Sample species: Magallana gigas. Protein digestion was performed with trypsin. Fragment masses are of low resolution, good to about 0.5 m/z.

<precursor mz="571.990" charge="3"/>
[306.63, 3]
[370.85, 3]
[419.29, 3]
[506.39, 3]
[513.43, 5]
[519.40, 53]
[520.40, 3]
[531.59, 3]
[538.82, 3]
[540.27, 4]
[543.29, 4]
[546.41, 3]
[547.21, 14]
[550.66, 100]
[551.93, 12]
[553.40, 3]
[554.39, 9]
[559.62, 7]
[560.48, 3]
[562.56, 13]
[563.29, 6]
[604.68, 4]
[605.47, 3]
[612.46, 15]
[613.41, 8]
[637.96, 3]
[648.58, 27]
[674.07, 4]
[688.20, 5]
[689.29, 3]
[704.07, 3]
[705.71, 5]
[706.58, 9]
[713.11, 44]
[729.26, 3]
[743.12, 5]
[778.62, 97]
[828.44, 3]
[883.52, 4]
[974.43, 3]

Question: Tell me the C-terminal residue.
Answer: The residue is arginine (R).

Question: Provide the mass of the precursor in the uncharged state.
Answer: 1712.948 Da, which is the difference m/z − 1.00728 multiplied by 3.

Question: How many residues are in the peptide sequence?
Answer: 15 residues in total.

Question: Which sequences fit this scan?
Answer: SAMESEIIIKPVLQR
Assignment confidence: confident, 99%
Lower-ranked matches: none found

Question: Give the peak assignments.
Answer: 419.29 b4; 519.40 y13^3; 551.93 b10^2; 612.46 y5; 613.41 y5 M+1; 648.58 y11^2; 706.58 b13^2; 713.11 y12^2; 778.62 y13^2; 974.43 b9

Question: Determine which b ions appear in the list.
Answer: b4, b9, b10 and b13.

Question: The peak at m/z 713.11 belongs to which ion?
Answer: The peak at m/z 713.11 is assigned to y12^2, which represents the last 12 residues (ESEIIIKPVLQR), charge 2+.

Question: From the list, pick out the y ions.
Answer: y5, y11, y12 and y13.